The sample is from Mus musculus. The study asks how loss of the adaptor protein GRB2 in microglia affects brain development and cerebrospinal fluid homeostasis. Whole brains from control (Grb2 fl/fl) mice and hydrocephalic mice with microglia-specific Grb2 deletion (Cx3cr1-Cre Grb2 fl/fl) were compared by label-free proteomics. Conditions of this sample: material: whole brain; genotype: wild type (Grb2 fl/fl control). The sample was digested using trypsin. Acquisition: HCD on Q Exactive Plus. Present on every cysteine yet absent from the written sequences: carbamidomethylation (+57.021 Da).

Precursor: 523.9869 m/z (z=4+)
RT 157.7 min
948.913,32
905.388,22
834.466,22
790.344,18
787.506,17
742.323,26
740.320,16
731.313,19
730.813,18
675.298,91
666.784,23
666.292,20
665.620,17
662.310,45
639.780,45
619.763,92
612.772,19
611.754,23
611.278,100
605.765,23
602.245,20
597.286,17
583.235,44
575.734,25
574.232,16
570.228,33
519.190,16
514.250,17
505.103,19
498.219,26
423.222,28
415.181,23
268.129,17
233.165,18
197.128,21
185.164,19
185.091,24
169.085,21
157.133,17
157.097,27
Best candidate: not identified
Neutral mass: 2091.918 Da